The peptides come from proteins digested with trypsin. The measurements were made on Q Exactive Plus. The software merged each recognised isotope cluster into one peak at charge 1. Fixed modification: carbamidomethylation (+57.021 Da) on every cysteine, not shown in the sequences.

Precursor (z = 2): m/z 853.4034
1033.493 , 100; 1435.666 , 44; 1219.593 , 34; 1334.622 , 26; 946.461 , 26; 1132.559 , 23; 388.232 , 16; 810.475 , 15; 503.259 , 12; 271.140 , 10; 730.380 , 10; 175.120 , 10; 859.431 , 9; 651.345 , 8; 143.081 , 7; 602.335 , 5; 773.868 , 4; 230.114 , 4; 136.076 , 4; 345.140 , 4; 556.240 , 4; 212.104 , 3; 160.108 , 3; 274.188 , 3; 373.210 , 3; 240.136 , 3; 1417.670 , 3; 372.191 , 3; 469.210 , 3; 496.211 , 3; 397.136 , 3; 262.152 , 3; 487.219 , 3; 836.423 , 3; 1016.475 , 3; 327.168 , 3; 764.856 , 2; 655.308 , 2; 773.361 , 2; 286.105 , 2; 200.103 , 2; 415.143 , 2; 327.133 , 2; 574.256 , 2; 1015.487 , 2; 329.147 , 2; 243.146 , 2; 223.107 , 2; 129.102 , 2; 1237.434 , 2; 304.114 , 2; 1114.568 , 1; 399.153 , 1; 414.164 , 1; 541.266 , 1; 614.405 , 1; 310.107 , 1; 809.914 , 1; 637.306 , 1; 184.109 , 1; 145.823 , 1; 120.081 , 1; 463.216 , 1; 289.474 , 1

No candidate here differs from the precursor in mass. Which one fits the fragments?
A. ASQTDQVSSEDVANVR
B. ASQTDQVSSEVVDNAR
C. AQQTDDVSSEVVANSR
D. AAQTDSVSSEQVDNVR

Answer: D
b and y ions matched in the spectrum: 3 for A, 1 for B, 3 for C and 18 for D.

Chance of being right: 99%
Annotated peaks:
- 143.08: b2
- 175.12: y1
- 200.10: int(AQ)
- 212.10: int(QT-H2O)
- 230.11: int(QT)
- 243.15: a3
- 271.14: b3
- 274.19: y2
- 286.11: int(TDS-H2O)
- 304.11: int(TDS)
- 327.13: int(QTD-H2O)
- 329.15: int(VDN)
- 345.14: int(QTD)
- 372.19: b4
- 388.23: y3
- 469.21: b5-H2O
- 487.22: b5
- 503.26: y4
- 556.24: b6-H2O
- 574.26: b6
- 602.34: y5
- 655.31: b7-H2O
- 730.38: y6
- 773.36: y14-H2O^2
- 859.43: y7
- 946.46: y8
- 1015.49: y9-H2O
- 1016.48: y9-NH3
- 1033.49: y9
- 1132.56: y10
- 1219.59: y11
- 1334.62: y12
- 1417.67: y13-H2O
- 1435.67: y13